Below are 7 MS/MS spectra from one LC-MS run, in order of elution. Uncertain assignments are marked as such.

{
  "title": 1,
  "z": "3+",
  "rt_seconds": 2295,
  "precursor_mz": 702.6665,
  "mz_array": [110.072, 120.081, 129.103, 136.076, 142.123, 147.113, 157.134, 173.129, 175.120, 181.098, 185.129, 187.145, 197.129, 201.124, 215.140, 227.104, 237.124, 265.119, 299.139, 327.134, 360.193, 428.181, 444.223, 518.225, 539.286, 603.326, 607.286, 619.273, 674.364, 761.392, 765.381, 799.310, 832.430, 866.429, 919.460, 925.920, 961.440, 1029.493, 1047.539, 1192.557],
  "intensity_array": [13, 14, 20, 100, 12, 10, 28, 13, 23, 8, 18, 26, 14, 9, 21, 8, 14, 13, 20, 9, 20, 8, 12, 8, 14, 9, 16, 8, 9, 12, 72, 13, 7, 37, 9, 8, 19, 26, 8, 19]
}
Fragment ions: {"175.12": "y1 +R", "603.33": "y6", "674.36": "y7 +A", "761.39": "y8 +S", "832.43": "y9 +A", "919.46": "y10 +S", "925.92": "y18²⁺", "961.44": "y19²⁺ +A", "185.13": "b2 +AL", "444.22": "y4-NH3", "539.29": "b6-NH3", "157.13": "a2", "120.08": "Imm-F"}
Candidate: ALAGDKDEAFFSASAAAQASR with a sodium ion in place of a proton (+21.982 Da) (unlocalised) [0.40] / something else [0.60]

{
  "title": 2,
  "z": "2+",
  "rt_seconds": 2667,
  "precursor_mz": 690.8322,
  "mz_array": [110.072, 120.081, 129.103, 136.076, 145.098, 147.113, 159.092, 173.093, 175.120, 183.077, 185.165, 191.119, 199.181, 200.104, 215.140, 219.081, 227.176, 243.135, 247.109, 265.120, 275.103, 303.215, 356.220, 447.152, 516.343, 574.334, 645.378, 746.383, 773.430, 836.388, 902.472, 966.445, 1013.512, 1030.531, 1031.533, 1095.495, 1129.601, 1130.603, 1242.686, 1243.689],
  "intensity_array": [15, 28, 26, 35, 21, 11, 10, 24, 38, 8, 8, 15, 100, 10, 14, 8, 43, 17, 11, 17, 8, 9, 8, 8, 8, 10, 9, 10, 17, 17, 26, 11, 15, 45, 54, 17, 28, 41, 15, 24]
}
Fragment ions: no assignments
Candidate: unknown

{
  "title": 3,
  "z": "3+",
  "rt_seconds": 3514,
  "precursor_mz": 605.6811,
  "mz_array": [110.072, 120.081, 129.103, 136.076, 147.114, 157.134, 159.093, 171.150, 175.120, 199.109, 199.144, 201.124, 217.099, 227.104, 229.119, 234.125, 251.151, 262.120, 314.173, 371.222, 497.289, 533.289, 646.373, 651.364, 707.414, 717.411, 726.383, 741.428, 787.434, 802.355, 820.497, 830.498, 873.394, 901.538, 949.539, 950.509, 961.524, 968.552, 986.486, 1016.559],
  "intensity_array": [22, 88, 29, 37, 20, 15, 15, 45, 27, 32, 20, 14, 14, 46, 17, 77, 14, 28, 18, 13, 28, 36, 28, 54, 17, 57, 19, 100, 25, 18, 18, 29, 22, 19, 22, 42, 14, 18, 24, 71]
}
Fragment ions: {"175.12": "y1 +R", "741.43": "y6", "371.22": "y6²⁺", "968.55": "y8 +NI", "251.15": "b2 +HL", "497.29": "b4 +FV", "651.36": "b6 +PG", "961.52": "b9 +PVN", "110.07": "Imm-H", "120.08": "Imm-F"}
Candidate: HLFVPGPVNIPEQVLR [0.90]

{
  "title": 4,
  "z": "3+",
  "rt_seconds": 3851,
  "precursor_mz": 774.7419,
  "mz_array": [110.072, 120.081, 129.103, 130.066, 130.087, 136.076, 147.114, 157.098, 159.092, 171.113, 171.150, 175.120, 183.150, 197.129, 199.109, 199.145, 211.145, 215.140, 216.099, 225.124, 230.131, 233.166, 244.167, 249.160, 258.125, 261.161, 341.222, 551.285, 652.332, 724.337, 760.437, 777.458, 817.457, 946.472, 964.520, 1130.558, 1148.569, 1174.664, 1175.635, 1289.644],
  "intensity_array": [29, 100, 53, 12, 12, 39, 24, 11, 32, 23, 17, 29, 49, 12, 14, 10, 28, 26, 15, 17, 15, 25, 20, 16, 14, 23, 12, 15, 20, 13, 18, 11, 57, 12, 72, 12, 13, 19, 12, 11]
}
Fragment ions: {"175.12": "y1 +R", "760.44": "y8", "817.46": "y9 +G", "964.52": "y10 +F", "1174.66": "y12 +PI", "199.11": "b2 +TP", "652.33": "b6", "1148.57": "b11", "946.47": "b9-H2O", "1130.56": "b11-H2O", "171.11": "a2", "183.15": "PI-CO internal", "211.15": "PI internal", "216.10": "NT internal", "233.17": "IF-CO internal", "261.16": "IF internal", "341.22": "GGLL internal", "551.29": "PPQLD internal", "120.08": "Imm-F"}
Candidate: TPPQLDPNTPSPIFGGSTGGLLR [0.90]

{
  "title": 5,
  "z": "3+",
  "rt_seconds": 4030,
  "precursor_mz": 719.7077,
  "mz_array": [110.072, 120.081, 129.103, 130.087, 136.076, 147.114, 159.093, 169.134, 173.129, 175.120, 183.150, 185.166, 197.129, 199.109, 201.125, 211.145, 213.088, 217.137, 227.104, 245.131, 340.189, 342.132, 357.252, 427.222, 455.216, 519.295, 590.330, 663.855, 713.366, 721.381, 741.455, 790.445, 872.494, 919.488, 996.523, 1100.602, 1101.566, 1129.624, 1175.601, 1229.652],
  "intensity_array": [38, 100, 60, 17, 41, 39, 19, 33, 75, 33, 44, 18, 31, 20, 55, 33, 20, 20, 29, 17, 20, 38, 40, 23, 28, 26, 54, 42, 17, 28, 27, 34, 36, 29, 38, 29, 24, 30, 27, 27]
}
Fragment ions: {"175.12": "y1 +R", "519.30": "y5", "590.33": "y6 +A", "790.45": "y8 +SL", "919.49": "y9 +E", "1129.62": "y11 +PL", "245.13": "b2 +IM", "713.37": "b7", "217.14": "a2"}
Candidate: IMSNAPVPMSPLESLASSAVR [0.90]

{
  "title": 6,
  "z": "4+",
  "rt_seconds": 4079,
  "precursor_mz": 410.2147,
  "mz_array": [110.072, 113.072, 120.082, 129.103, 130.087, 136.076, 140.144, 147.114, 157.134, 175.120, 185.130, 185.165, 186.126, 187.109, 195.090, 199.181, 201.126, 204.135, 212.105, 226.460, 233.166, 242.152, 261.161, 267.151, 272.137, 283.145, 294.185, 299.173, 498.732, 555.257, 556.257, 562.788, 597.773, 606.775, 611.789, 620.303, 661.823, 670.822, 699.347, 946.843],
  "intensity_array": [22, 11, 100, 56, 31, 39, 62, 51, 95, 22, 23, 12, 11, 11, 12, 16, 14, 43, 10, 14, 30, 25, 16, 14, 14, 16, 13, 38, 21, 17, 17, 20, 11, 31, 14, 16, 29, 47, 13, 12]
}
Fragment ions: {"147.11": "y1 +K", "204.14": "y2 +G", "562.79": "y10²⁺", "620.30": "y11²⁺ +D", "670.82": "y12²⁺ +T", "185.13": "b2 +IA", "129.10": "y1-H2O", "130.09": "y1-NH3", "186.13": "y2-H2O", "187.11": "y2-NH3", "611.79": "y11-NH3²⁺", "661.82": "y12-H2O²⁺", "157.13": "a2"}
Candidate: IALTDNSVIEQVLGK and a calcium ion in place of two protons (+37.947 Da), position not fixed by the fragments [0.40] / something else [0.60]

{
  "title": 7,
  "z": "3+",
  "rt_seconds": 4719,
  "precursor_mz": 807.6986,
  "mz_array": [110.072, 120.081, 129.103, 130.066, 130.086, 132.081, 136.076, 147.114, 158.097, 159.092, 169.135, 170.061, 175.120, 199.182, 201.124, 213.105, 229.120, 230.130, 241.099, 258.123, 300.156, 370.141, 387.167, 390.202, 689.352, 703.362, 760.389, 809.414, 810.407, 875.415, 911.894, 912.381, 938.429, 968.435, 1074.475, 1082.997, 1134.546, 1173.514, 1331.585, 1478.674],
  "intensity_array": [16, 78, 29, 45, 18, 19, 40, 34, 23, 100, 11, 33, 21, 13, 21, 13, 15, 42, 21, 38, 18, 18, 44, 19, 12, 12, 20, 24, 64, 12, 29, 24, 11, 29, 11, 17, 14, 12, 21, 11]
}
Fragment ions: {"147.11": "y1 +K", "390.20": "y3 +NE", "689.35": "y6 +GLE", "760.39": "y7 +A", "875.42": "y8 +D", "1173.51": "y10 +FE[Cation:Na]", "1331.59": "y12 +SA", "1478.67": "y13 +F", "911.89": "y17²⁺", "968.44": "y18²⁺ +L", "258.12": "b2 +WA", "387.17": "b3 +E", "129.10": "y1-H2O", "130.09": "y1-NH3", "130.07": "y2-NH3²⁺", "230.13": "a2", "201.12": "LS internal", "229.12": "EV internal", "300.16": "AEV internal", "370.14": "AFE[Cation:Na] internal", "120.08": "Imm-F", "159.09": "Imm-W"}
Candidate: WAEVLSADAFSAFEDAGLENEK and a sodium ion in place of a proton (+21.982 Da), position not fixed by the fragments [0.90]

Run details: The protein sample was treated with trypsin for digestion. Fragmentation was carried out by HCD.